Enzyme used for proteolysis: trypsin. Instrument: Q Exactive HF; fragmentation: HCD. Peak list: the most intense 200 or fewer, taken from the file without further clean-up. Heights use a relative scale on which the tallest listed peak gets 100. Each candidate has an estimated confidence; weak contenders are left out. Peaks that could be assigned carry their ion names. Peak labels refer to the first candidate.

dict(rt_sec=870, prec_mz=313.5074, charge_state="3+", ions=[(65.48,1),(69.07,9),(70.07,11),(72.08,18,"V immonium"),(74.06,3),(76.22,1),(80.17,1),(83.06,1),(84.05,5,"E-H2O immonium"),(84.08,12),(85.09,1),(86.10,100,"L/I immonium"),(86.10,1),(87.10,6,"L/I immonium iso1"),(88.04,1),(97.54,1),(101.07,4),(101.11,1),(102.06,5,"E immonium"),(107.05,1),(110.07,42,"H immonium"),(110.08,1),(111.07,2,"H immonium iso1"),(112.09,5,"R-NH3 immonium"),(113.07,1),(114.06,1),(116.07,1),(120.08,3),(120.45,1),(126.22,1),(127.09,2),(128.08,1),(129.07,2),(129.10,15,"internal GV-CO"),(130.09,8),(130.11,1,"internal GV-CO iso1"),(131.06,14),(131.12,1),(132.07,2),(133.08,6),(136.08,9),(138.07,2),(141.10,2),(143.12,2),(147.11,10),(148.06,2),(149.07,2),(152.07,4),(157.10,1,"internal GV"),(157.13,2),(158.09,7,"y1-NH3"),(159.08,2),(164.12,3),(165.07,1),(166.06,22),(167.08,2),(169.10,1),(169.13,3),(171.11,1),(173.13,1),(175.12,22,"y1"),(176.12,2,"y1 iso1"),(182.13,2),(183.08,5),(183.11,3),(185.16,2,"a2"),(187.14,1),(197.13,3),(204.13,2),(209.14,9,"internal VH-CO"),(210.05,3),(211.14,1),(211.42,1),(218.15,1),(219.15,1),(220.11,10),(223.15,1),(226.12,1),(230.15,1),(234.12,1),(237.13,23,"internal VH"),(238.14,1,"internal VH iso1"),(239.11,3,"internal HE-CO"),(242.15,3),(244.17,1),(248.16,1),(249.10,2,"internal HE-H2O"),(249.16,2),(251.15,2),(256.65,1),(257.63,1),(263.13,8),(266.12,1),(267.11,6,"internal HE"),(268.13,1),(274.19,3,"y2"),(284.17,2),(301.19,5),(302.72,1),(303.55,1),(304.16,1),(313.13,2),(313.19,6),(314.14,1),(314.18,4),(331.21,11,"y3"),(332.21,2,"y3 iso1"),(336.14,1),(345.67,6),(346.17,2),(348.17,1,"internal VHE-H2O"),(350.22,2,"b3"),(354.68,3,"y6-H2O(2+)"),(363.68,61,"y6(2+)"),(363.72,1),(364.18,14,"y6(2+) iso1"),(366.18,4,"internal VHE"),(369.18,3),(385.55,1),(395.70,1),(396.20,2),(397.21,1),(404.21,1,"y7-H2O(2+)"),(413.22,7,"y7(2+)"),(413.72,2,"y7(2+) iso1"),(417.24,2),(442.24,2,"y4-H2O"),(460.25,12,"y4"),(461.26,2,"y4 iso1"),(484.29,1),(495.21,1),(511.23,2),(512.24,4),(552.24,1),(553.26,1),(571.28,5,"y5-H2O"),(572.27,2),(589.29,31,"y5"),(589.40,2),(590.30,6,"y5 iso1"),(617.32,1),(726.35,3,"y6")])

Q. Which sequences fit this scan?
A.
1. IVHEEGVR: secure

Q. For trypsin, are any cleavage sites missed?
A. The peptide contains none.